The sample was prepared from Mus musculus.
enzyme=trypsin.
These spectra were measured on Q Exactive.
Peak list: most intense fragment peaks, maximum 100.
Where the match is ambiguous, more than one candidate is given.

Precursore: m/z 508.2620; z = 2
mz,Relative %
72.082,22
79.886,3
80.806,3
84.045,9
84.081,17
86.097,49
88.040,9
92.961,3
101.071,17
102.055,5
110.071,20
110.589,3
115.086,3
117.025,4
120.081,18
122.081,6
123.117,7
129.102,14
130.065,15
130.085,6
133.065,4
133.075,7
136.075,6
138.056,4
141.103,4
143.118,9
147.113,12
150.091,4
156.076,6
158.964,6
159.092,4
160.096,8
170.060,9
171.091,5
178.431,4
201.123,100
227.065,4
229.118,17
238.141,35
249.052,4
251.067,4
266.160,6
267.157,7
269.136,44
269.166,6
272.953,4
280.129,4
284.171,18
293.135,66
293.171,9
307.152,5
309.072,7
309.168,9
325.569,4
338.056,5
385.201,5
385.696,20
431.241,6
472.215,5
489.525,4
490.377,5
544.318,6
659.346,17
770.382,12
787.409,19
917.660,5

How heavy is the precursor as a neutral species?
1014.509 Da, i.e. (m/z − 1.00728) × 2.

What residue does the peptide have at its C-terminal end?
K, lysine.

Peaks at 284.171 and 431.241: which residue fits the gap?
Delta = 147.070; match: phenylalanine (F) (residue mass 147.068).

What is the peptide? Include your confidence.
DLQDLFHK
ID confidence: 0.99

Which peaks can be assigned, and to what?
a2: 201.123
imm(L/I): 86.097
imm(H): 110.071
y6-NH3++: 385.696
y6: 787.409
imm(F): 120.081
y2: 284.171
b2: 229.118
imm(Q): 101.071
imm(K-NH3): 84.081
y5: 659.346
y1-H2O: 129.102
y6-NH3: 770.382
y1: 147.113
imm(Q-NH3): 84.045
a1: 88.040
y2-H2O: 266.160
y1-NH3: 130.085
y4: 544.318
y3: 431.241
y6-H2O++: 385.201

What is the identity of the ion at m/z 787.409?
The ion y6 accounts for m/z 787.409: the last 6 residues (QDLFHK), charge 1+.

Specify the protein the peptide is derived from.
EF-hand calcium-binding domain-containing protein 14 (Efcab14, Q8BGQ6), residues 427 to 434.

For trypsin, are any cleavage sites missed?
No missed sites.